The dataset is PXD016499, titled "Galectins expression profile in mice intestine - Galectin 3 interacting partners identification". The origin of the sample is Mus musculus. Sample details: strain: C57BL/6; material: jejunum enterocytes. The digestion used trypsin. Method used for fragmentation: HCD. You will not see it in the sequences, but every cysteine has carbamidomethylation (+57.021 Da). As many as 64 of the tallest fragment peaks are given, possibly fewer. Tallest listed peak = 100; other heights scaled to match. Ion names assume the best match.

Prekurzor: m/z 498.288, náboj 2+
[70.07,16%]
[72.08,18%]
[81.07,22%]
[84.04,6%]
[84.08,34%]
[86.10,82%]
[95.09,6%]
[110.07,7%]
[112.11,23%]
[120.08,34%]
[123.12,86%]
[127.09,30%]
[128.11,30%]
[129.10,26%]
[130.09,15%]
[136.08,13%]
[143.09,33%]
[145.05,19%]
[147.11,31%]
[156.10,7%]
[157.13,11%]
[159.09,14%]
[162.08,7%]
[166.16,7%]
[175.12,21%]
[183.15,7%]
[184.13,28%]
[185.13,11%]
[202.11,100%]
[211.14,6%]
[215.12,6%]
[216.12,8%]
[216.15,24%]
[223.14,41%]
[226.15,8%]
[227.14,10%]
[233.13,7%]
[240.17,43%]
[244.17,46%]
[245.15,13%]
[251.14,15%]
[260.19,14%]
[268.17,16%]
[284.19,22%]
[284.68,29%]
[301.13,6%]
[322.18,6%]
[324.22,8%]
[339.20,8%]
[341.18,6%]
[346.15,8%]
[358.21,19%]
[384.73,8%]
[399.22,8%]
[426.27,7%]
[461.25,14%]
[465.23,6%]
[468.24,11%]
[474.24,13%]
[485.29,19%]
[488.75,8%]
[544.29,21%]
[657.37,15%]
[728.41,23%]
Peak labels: y1 +K (147.11), y2 +P (244.17), y3 +N (358.21), y4 +W (544.29), y5 +L (657.37), y6 +A (728.41), b2 +[+26.0157]-QL (268.17), b3 +A (339.20), y1-H2O (129.10), y1-NH3 (130.09), y2-H2O (226.15), y2-NH3 (227.14), y3-NH3 (341.18), b2-NH3 (251.14), b3-NH3 (322.18), a1 (127.09), a2 (240.17), immonium P (70.07), immonium Q-NH3 (84.04), immonium K-NH3 (84.08), immonium L/I (86.10), immonium W (159.09)
First choice: [+26.0157]-QLALWNPK
Certainty: favoured
Precursor neutral mass: 994.561 Da